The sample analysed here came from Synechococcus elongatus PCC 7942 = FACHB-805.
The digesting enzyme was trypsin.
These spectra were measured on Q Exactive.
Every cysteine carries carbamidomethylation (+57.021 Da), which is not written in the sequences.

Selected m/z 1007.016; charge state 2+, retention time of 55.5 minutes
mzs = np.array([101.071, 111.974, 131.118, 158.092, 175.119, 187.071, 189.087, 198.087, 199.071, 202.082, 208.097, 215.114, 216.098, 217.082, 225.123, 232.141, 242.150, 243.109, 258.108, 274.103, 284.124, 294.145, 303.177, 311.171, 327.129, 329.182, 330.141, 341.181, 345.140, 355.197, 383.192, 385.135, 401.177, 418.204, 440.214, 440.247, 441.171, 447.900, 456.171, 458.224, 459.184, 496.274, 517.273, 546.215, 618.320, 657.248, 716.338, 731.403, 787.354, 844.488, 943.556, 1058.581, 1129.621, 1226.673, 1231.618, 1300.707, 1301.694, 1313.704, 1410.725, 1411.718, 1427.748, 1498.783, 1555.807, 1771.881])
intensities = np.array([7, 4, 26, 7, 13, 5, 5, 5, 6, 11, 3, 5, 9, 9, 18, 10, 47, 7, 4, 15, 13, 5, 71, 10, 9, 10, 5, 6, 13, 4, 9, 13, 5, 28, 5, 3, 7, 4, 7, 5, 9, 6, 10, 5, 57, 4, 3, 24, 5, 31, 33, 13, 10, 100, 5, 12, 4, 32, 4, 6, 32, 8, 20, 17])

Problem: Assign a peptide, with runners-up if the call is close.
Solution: IQSEGANSPADVLITVDAGR 99%

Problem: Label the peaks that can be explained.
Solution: 175.119 y1; 232.141 y2; 303.177 y3; 418.204 y4; 517.273 y5; 618.320 y6; 731.403 y7; 844.488 y8; 943.556 y9; 1058.581 y10; 1129.621 y11; 1226.673 y12; 1313.704 y13; 1427.748 y14; 1498.783 y15; 1555.807 y16; 1771.881 y18; 242.150 b2; 329.182 b3; 458.224 b4; 787.354 b8; 158.092 y1-NH3; 215.114 y2-NH3; 401.177 y4-NH3; 1410.725 y14-NH3; 225.123 b2-NH3; 311.171 b3-H2O; 440.214 b4-H2O; 187.071 EG internal; 189.087 SE-CO internal; 198.087 QS-H2O internal; 199.071 SE-H2O internal; 202.082 NS internal; 216.098 QS internal; 217.082 SE internal; 243.109 GAN internal; 258.108 EGA internal; 274.103 SEG internal; 284.124 PAD internal; 327.129 QSE-H2O internal; 330.141 GANS internal; 345.140 QSE internal; 383.192 PADV internal; 496.274 PADVL internal; 101.071 Q immonium; 1411.718 y14-NH3 13C

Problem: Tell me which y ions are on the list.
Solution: y1, y2, y3, y4, y5, y6, y7, y8, y9, y10, y11, y12, y13, y14, y15, y16 and y18.

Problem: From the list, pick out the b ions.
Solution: b2, b3, b4 and b8.

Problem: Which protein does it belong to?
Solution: Iron transport system substrate-binding protein (Synpcc7942_1409, Q31ND0), residues 71 to 90.

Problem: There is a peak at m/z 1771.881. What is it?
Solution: The peak at m/z 1771.881 is the ion y18, which here means the last 18 residues (SEGANSPADVLITVDAGR), charge 1+.